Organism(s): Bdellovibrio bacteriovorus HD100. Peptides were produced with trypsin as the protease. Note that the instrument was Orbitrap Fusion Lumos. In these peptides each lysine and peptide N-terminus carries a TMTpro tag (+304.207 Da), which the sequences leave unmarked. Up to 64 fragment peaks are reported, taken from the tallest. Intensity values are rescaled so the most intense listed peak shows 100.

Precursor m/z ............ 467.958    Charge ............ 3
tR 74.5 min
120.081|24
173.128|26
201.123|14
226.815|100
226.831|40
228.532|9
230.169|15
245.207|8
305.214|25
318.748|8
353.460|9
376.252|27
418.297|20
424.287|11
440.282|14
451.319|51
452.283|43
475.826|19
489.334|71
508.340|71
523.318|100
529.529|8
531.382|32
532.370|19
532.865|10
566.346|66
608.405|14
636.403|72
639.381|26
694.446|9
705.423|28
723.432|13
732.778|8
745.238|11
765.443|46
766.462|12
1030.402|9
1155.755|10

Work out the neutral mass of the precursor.
Taking the proton mass 1.00728 off the m/z and then multiplying by 3 gives 1400.852 Da.

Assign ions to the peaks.
y1 +K (451.32), y2 +D (566.35), y4 +SI (766.46), b1 +F (452.28), b2 +A (523.32), b3 +I (636.40), b4 +S (723.43), b4-H2O (705.42), a1 (424.29), a3 (608.41), int IS-CO (173.13), int IS (201.12), immonium F (120.08), cleaved tag (305.21)

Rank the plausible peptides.
FAISIDK
Confidence: 0.99
Other candidates: none found

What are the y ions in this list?
y1, y2 and y4.

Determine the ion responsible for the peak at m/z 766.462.
Ion: y4. m/z: 766.462. Corresponds to the last 4 residues (SIDK), charge 1+.

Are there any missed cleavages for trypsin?
No site was missed.